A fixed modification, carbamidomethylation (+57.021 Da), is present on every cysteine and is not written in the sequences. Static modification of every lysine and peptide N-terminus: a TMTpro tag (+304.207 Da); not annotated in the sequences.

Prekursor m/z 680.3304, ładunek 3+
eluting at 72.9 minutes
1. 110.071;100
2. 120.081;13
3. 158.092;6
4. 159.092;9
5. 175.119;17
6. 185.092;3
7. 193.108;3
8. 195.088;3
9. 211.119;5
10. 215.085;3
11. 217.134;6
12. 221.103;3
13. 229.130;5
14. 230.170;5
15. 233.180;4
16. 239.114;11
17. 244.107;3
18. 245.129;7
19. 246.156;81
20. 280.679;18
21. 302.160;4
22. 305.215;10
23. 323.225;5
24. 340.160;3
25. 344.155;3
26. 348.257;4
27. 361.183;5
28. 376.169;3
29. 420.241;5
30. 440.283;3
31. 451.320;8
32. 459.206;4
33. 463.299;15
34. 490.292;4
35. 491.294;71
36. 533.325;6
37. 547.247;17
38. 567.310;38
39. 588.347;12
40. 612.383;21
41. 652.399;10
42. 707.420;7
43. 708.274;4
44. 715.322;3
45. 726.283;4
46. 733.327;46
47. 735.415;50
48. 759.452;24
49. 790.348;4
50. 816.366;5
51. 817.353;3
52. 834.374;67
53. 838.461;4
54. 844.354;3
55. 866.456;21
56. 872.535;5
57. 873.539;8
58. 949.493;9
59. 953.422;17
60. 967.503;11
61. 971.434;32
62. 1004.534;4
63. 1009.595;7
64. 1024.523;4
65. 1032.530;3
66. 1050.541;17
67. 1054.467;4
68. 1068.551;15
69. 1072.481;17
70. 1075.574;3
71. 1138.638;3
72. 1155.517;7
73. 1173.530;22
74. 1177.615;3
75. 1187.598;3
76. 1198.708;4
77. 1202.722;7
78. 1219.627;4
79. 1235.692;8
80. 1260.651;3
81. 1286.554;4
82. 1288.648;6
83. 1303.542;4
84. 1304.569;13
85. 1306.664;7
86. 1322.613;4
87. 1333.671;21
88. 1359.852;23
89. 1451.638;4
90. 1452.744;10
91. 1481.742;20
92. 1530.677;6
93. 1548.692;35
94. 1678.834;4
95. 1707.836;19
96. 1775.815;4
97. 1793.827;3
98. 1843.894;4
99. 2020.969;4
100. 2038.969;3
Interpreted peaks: 110.071 (immonium H); 120.081 (immonium F); 158.092 (y1-NH3); 159.092 (immonium W); 175.119 (y1); 211.119 (internal TH-CO); 217.134 (internal PF-CO); 221.103 (internal TH-H2O); 229.130 (y2-NH3); 239.114 (internal TH); 244.107 (internal WG); 245.129 (internal PF); 246.156 (y2); 305.215 (intact tag); 340.160 (internal TTH); 344.155 (y3-NH3); 361.183 (y3); 376.169 (internal PFM); 463.299 (a1); 491.294 (b1); 547.247 (y5); 588.347 (b2); 707.420 (a3); 715.322 (y6-H2O); 733.327 (y6); 735.415 (b3); 816.366 (y7-H2O); 817.353 (y7-NH3); 834.374 (y7); 838.461 (a4); 866.456 (b4); 949.493 (b5-H2O); 953.422 (y8-H2O); 967.503 (b5); 971.434 (y8); 1050.541 (b6-H2O); 1054.467 (y9-H2O); 1068.551 (b6); 1072.481 (y9); 1155.517 (y10-H2O); 1173.530 (y10); 1187.598 (b7-H2O); 1286.554 (y11-H2O); 1288.648 (b8-H2O); 1304.569 (y11); 1306.664 (b8); 1451.638 (y12); 1530.677 (y13-H2O); 1548.692 (y13); 1775.815 (b12-H2O); 1793.827 (b12); 2038.969 (prec)
Interpretation: WPFMTTHTWGEDAR 0.99
Modified residues: only the fixed ones; Precursor error: +0.1 ppm; Explained intensity: 70%; From protein: Neuroendocrine convertase 2 (Pcsk2, P28841); Order taken from the database: G10-E11

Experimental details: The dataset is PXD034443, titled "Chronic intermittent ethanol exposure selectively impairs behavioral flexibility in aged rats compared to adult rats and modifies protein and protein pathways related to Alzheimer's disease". Organism: Rattus norvegicus. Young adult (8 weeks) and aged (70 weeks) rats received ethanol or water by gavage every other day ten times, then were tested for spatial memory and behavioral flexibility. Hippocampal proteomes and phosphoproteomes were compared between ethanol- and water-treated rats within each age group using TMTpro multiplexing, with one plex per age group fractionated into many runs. Enzyme: trypsin. Instrument of acquisition: Q Exactive HF.